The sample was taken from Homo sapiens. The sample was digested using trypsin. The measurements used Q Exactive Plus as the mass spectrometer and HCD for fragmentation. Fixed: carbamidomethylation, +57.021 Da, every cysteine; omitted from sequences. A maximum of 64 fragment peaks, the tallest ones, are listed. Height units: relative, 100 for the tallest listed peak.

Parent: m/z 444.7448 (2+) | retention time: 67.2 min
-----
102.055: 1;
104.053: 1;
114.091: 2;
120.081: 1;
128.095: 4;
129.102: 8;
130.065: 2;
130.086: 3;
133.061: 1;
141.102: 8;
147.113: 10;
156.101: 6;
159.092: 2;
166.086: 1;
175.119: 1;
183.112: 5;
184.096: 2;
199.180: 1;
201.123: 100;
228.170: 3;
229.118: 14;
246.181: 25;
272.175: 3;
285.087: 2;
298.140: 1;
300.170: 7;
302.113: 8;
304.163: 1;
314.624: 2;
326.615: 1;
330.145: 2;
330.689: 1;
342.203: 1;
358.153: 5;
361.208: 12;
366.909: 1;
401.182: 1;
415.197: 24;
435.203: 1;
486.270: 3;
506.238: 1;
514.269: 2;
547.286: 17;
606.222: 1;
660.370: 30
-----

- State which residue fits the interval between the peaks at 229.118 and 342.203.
  They sit 113.085 apart, and that matches leucine or isoleucine (L/I) (residue mass 113.084).

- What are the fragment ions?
  m/z 129.102: y(1)-H2O
m/z 130.086: y(1)-NH3
m/z 147.113: y(1)
m/z 159.092: imm. W
m/z 201.123: a(2)
m/z 228.170: y(2)-H2O
m/z 229.118: b(2)
m/z 246.181: y(2)
m/z 272.175: internal LW-CO
m/z 300.170: internal LW
m/z 302.113: internal WD
m/z 330.689: y(5)++
m/z 342.203: b(3)
m/z 361.208: y(3)
m/z 401.182: internal WDV
m/z 415.197: internal LWD
m/z 514.269: internal LWDV
m/z 547.286: y(4)
m/z 660.370: y(5)

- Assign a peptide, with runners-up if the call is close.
  DILWDVK [firm, 98%]

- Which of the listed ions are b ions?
  b2 and b3.